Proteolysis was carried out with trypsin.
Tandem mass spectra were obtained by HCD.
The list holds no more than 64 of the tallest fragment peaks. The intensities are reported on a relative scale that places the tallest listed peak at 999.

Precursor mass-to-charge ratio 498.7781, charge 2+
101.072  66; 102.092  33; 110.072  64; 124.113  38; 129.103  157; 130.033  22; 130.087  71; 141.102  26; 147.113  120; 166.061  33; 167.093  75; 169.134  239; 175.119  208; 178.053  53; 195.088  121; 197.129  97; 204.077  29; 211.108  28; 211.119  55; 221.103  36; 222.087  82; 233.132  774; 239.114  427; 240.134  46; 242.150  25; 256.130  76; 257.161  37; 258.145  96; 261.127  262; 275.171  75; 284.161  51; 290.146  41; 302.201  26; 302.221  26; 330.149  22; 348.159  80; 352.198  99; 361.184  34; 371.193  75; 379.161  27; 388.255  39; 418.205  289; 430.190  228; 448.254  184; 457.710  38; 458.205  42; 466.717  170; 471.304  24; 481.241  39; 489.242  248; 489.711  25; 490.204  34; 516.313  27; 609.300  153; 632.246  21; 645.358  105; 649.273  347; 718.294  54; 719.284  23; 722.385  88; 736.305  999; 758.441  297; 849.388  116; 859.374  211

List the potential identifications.
THIEQIQK (99%)

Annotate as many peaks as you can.
101.072 imm(Q)
110.072 imm(H)
129.103 y1-18
130.087 y1-17
147.113 y1
211.119 a2
221.103 b2-18
239.114 b2
257.161 y2-18
258.145 y2-17
275.171 y2
352.198 b3
371.193 int. IEQ
388.255 y3
448.254 y7^2
481.241 b4
516.313 y4
609.300 b5
645.358 y5
722.385 b6
758.441 y6

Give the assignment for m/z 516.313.
m/z 516.313: y4, the last 4 residues (QIQK), charge 1+.

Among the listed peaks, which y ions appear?
y1, y2, y3, y4, y5, y6 and y7.